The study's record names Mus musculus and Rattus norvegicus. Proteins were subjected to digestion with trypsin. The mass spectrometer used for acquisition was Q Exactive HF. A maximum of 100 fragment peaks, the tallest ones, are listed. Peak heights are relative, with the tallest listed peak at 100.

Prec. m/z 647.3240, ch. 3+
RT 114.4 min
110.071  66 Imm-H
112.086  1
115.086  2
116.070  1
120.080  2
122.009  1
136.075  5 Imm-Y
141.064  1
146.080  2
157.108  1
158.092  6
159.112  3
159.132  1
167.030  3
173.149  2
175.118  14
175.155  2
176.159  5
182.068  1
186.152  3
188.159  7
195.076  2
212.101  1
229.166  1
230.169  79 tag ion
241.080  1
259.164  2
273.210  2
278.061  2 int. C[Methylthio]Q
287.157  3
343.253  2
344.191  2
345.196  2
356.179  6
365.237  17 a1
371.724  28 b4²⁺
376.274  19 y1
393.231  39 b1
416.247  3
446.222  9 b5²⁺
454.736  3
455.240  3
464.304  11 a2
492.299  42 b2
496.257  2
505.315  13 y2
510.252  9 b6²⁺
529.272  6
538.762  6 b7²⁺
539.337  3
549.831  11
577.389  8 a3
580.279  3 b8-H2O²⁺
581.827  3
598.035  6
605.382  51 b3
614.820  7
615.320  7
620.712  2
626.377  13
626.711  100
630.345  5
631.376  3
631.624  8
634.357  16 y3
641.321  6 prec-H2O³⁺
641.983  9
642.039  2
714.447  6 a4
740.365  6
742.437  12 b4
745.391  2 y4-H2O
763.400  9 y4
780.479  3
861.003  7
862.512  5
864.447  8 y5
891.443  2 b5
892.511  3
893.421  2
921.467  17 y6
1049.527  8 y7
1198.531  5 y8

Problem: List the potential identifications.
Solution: [TMT6plex]-YVLHC[Methylthio]QGTEEEK[TMT6plex] [confident, 99%]